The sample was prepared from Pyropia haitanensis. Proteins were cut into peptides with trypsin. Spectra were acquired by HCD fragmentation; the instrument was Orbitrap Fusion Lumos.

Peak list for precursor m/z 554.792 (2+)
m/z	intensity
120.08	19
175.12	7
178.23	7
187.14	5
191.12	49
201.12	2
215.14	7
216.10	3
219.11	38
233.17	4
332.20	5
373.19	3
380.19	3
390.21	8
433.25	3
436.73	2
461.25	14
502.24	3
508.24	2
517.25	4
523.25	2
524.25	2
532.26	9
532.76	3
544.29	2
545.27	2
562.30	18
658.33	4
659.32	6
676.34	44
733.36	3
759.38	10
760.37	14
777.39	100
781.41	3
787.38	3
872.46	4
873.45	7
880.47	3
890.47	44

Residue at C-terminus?
Arginine (R).

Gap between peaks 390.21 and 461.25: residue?
Taking the difference yields 71.04, in agreement with alanine (A), residue mass 71.04.

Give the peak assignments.
175.12  y1
390.21  y3
461.25  y4
562.30  y5
676.34  y6
777.39  y7
890.47  y8
219.11  b2
332.20  b3
433.25  b4
373.19  y3-NH3
544.29  y5-H2O
545.27  y5-NH3
658.33  y6-H2O
659.32  y6-NH3
759.38  y7-H2O
760.37  y7-NH3
380.19  y7-H2O^2
872.46  y8-H2O
873.45  y8-NH3
436.73  y8-H2O^2
191.12  a2
187.14  IT-CO internal
215.14  IT internal
216.10  TN internal
120.08  imm. F

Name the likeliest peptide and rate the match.
AFITNTASQR [high, 99%]

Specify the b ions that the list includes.
b2, b3 and b4.